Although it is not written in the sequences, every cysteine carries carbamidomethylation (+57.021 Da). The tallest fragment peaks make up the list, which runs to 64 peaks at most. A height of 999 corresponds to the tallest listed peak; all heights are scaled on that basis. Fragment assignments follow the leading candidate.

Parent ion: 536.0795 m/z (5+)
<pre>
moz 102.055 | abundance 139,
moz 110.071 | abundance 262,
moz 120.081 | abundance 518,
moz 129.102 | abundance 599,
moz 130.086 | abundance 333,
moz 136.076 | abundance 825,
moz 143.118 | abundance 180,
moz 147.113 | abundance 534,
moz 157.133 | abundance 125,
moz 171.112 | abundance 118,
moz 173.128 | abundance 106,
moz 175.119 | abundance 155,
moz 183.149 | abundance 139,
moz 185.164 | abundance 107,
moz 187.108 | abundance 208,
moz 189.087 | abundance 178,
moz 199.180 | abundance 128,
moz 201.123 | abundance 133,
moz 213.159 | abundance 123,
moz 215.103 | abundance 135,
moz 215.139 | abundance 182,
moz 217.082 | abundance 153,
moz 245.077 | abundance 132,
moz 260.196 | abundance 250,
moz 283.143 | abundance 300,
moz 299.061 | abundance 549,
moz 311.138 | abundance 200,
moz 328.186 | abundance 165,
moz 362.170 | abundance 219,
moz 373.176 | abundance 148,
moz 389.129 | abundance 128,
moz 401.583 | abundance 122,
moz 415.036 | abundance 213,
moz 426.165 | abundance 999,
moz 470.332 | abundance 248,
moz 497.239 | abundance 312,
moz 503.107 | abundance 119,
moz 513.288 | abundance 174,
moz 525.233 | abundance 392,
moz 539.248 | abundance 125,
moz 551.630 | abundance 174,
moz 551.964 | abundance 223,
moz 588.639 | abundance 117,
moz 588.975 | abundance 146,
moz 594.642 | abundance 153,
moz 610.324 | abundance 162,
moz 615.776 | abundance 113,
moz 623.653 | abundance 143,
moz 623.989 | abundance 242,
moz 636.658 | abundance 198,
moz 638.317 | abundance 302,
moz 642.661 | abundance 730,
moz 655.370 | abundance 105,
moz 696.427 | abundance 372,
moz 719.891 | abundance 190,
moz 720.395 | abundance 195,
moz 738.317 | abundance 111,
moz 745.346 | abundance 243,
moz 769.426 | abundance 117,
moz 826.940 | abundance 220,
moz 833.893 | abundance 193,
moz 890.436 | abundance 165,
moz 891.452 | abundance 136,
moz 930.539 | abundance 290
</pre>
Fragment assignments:
| m/z | ion |
|---|---|
| 147.113 | y1 |
| 260.196 | y2 |
| 470.332 | y4 |
| 696.427 | y6 |
| 930.539 | y8 |
| 655.370 | y11^2 |
| 719.891 | y12^2 |
| 769.426 | y13^2 |
| 513.288 | y13^3 |
| 826.940 | y14^2 |
| 551.630 | y14^3 |
| 594.642 | y15^3 |
| 623.653 | y16^3 |
| 642.661 | y17^3 |
| 311.138 | b2 |
| 426.165 | b3 |
| 525.233 | b4 |
| 638.317 | b5 |
| 129.102 | y1-H2O |
| 130.086 | y1-NH3 |
| 283.143 | a2 |
| 497.239 | a4 |
| 610.324 | a5 |
| 143.118 | internal IG-CO |
| 171.112 | internal IG |
| 185.164 | internal VL-CO |
| 187.108 | internal DV-CO |
| 189.087 | internal SE-CO |
| 213.159 | internal VL |
| 215.103 | internal DV |
| 217.082 | internal SE |
| 245.077 | internal ED |
| 328.186 | internal DVL |
| 362.170 | internal FDV |
| 389.129 | internal GSED |
| 102.055 | imm E |
| 110.071 | imm H |
| 120.081 | imm F |
| 136.076 | imm Y |
| 551.964 | y14^3 iso1 |
| 623.989 | y16^3 iso1 |
| 720.395 | y12^2 iso1 |
Interpretation: YFDVLIGSEDVENHKPHPEPIIK [0.99]
Calculated monoisotopic mass: 2675.3595 Da
Cleavages seen: 16 of 22
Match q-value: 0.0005
Measured neutral mass: 2675.361 Da
Order taken from the database: Y1-F2, N13-K15, P16-H17, P18-E19, P20-I21

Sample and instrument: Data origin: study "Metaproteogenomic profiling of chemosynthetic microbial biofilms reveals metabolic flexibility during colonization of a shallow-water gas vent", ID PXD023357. Metaproteogenomic study of filamentous chemosynthetic microbial biofilms at a shallow-water CO2/H2S gas vent, comparing a young biofilm (grown 4 days on glass slides) with an established filament community on rocks. One sample of each stage was analysed by label-free metaproteomics, with metagenomes used for protein identification. Recorded for this sample: organism: microbial mat metagenome (Epsilon- and Gammaproteobacteria); material: filamentous microbial biofilm; setting: shallow-water marine gas vent, about 3 m depth; extract: total protein, Laemmli buffer and urea, in-gel trypsin digest; method: label-free nanoLC-MS/MS, C18, Q Exactive HF, data-dependent acquisition. The digestion used trypsin.